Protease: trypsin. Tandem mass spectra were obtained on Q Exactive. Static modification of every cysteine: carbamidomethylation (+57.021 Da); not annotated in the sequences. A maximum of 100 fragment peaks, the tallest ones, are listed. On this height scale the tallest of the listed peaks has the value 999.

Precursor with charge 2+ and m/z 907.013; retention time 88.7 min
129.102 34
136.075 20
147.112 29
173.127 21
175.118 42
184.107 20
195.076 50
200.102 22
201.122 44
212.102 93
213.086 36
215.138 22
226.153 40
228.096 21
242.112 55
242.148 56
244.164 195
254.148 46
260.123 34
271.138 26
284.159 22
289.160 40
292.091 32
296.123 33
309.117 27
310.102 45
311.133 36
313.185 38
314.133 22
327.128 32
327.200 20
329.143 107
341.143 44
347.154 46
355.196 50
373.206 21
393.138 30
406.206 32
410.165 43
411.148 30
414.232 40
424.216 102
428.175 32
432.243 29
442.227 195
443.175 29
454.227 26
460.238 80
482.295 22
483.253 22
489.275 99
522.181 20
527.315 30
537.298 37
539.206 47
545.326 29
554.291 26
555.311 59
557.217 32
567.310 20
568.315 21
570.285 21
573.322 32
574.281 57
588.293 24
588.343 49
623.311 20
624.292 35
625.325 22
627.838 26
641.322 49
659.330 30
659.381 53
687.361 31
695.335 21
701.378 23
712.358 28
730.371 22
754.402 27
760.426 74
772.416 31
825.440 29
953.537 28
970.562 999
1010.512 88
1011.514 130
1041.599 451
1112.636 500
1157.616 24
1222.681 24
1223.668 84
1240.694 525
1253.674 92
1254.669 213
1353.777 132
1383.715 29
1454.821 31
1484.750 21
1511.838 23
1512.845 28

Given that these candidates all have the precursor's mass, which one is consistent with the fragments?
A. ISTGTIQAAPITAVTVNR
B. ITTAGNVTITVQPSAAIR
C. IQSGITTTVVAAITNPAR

ISTGTIQAAPITAVTVNR (A). Matches among the b and y ions: 18 for A, 2 for B and 4 for C.

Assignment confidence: 0.99
Assignments:
m/z 173.127: a2
m/z 175.118: y1
m/z 200.102: int(QA)
m/z 201.122: b2
m/z 215.138: int(TI)
m/z 242.112: int(TGT-H2O)
m/z 242.148: int(IQ)
m/z 260.123: int(TGT)
m/z 271.138: int(QAA)
m/z 284.159: b3-H2O
m/z 289.160: y2
m/z 313.185: int(IQA)
m/z 347.154: int(STGT)
m/z 373.206: int(TGTI)
m/z 414.232: int(TIQA)
m/z 432.243: a5
m/z 442.227: b5-H2O
m/z 460.238: b5
m/z 482.295: int(PITAV)
m/z 489.275: y4
m/z 545.326: a6
m/z 555.311: b6-H2O
m/z 573.322: b6
m/z 588.343: y5
m/z 659.381: y6
m/z 701.378: b7
m/z 754.402: b8-H2O
m/z 760.426: y7
m/z 772.416: b8
m/z 825.440: b9-H2O
m/z 953.537: y9-NH3
m/z 970.562: y9
m/z 1041.599: y10
m/z 1112.636: y11
m/z 1222.681: y12-H2O
m/z 1223.668: y12-NH3
m/z 1240.694: y12
m/z 1353.777: y13
m/z 1454.821: y14
m/z 1511.838: y15
m/z 1512.845: y15 isotope
Likely interfering peptide: NPDTEPGGELLLGGTDPK (2+, m/z 905.45): y1 147.112, b2 212.102, y2 244.164, b3 327.128, b4 428.175, b5 557.217, y6 574.281, y7 687.361, y13 1253.674